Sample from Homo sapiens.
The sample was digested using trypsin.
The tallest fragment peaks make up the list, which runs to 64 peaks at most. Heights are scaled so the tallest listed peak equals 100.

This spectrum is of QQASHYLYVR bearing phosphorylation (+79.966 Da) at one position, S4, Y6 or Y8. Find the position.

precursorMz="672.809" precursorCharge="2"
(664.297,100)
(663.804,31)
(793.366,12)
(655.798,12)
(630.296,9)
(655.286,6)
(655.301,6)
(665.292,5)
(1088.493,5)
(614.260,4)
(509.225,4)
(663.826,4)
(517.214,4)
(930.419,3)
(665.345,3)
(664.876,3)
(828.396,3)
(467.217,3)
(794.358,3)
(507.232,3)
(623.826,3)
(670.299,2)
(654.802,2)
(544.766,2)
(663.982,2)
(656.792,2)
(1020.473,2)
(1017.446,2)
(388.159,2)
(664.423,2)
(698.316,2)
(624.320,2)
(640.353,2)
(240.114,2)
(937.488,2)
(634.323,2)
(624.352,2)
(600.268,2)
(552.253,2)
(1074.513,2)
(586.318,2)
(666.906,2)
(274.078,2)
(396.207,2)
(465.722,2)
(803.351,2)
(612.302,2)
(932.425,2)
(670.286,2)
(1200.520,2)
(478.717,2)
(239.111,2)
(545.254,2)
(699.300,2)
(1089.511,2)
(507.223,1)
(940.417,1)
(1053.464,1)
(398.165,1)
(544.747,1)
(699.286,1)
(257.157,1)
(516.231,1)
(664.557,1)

The site of modification is Y8; the peptide is QQASHYLY[+79.9663]VR. The assignment to Y8 agrees with y3 at 517.214, y4 at 630.296 and b7 at 828.396, while the assignment to Y6 does not. Checked against y3 at 517.214, y4 at 630.296 and y5 at 793.366: Y8 fits, no fit for S4.

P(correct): 0.99
Peaks accounted for:
664.30,parent-17^2
663.80,parent-18^2
793.37,y5
630.30,y4
1088.49,y8
509.23,y7^2
517.21,y3
930.42,y6
828.40,b7
623.83,parent-98^2
1017.45,y7
388.16,int(SHY)
600.27,y9-17^2
552.25,b5
465.72,y6^2
239.11,b2-18
398.17,b4-17
544.75,y8^2
257.16,y2-17